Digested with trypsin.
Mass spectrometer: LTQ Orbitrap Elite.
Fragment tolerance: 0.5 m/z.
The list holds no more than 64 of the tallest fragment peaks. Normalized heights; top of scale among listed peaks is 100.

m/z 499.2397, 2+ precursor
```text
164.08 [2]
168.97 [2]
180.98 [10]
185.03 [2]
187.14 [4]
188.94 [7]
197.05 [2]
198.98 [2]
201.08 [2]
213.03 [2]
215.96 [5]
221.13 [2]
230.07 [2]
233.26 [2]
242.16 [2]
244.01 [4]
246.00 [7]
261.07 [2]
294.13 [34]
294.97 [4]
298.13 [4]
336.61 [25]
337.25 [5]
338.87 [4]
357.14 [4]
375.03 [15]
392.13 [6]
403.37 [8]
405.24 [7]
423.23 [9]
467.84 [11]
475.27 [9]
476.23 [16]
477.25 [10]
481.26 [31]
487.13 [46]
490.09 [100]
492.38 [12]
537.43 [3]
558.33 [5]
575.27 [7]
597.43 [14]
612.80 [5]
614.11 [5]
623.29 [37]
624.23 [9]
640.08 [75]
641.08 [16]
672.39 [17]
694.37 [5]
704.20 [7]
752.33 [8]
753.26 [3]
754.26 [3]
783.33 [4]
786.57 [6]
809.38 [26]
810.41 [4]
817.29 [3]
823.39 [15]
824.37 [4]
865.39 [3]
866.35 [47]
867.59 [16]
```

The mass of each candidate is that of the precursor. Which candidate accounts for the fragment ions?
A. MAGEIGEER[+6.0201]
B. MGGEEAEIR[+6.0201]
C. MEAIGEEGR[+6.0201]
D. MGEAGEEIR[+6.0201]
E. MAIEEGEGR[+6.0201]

Answer: B
The counts of b and y ions that match are 3 for A, 14 for B, 4 for C, 10 for D and 4 for E.

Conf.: very strong
Peak identities: 180.98 (y1), 294.13 (y2), 423.23 (y3), 623.29 (y5), 752.33 (y6), 809.38 (y7), 866.35 (y8), 188.94 (b2), 246.00 (b3), 375.03 (b4), 575.27 (b6), 704.20 (b7), 817.29 (b8), 164.08 (y1-NH3), 476.23 (y4-H2O), 357.14 (b4-H2O), 490.09 (precursor-H2O^2), 624.23 (y5 13C), 753.26 (y6 13C), 810.41 (y7 13C)